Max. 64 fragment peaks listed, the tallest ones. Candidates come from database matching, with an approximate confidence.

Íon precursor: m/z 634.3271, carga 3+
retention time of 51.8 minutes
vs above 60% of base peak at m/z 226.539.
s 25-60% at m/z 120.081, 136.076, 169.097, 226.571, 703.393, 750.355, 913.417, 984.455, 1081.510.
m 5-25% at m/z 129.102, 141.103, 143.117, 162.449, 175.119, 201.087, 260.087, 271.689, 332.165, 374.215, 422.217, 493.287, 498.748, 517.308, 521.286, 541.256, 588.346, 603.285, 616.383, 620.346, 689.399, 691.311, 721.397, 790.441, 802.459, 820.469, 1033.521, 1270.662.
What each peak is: 175.119 [y1 +R], 374.215 [y3 +AQ], 603.285 [y5 +ND], 750.355 [y6 +F], 913.417 [y7 +Y], 984.455 [y8 +A], 1081.510 [y9 +P], 541.256 [y9^2], 422.217 [b4], 521.286 [b5 +V], 620.346 [b6 +V], 721.397 [b7 +T], 820.469 [b8 +V], 703.393 [b7-H2O], 802.459 [b8-H2O], 493.287 [a5], 141.103 [internal PA-CO], 169.097 [internal PA], 120.081 [F immonium], 136.076 [Y immonium]
Potential peptides:
1. VNHAVVTVPAYFNDAQR [0.99]
Calculated mass: 1899.9591 Da
Precursor mass error: +0.2 ppm
Explained intensity: 61%
Bond coverage: 11 of 16
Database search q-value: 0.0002
Looks chimeric with: QPVPLVHVDQTTASAIAR (3+), giving 517.308 [y5], 588.346 [y6], 689.399 [y7], 790.441 [y8]

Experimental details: Sample: Fomitopsis pinicola. Protein cleavage by trypsin. Instrument of acquisition: Orbitrap Exploris 480.